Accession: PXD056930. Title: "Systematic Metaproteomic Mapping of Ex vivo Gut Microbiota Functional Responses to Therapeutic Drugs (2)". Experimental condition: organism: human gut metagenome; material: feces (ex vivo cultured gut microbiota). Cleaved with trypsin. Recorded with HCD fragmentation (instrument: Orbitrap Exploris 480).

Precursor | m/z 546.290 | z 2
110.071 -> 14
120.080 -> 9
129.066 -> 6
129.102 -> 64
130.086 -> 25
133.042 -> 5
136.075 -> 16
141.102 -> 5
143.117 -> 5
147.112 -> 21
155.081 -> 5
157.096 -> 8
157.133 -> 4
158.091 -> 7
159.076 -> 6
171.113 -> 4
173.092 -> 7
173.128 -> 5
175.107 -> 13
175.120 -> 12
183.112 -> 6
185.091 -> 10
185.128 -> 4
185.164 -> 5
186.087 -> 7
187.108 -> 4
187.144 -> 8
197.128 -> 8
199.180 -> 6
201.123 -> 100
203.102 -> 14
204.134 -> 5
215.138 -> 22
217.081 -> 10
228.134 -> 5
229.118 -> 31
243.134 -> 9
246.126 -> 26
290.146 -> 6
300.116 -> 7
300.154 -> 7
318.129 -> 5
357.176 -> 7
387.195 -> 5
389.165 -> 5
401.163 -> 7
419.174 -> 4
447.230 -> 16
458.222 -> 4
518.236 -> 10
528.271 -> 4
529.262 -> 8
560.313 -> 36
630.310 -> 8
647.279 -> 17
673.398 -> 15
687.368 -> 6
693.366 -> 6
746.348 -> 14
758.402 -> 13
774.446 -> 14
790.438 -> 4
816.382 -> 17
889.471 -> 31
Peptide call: TTDTIIANSR
ID confidence: firm
Calculated mass: 1090.5619 Da
Share of listed intensity explained: 24%
Cleavages seen: 6 of 9
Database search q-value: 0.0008
Specificity: one end was not made by the enzyme
Order not fixed by the main ion series: A7-S9
Peak identities:
175.120: y1
447.230: y4
560.313: y5
673.398: y6
774.446: y7
889.471: y8
203.102: b2
318.129: b3
419.174: b4
158.091: y1-NH3
185.091: b2-H2O
300.116: b3-H2O
401.163: b4-H2O
175.107: a2